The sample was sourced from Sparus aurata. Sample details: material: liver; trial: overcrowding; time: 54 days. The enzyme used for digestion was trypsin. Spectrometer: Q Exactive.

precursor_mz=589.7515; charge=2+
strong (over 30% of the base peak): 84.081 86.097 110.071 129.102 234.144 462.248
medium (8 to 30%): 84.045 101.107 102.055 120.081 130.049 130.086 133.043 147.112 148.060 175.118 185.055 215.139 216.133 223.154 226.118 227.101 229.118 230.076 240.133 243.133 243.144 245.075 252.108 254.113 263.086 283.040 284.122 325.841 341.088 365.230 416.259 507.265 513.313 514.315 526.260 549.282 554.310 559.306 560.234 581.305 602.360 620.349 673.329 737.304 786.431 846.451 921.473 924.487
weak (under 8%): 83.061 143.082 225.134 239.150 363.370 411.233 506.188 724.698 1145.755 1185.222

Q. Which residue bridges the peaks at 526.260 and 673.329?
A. The residue matching the gap of 147.069 is phenylalanine (F), residue mass 147.068.

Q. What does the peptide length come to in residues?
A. The peptide is 10 residues long.

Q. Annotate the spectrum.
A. 148.060 (y1 +E), 263.086 (y2 +D), 243.144 (b2 +KN), 411.233 (b4 +PA), 526.260 (b5 +D), 673.329 (b6 +F), 130.049 (y1-H2O), 245.075 (y2-H2O), 225.134 (b2-H2O), 226.118 (b2-NH3), 101.107 (a1), 84.045 (immonium E-H2O), 84.081 (immonium K-NH3), 102.055 (immonium E), 120.081 (immonium F)

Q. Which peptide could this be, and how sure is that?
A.
1. KNPADFENDE (confident, 99%)
Likely also present: AALHNLPEVSK, 2+, precursor 589.83. Ions: 143.082 (b2), 147.112 (y1), 234.144 (y2), 507.265 (b5), 559.306 (y5), 620.349 (b6), 786.431 (y7)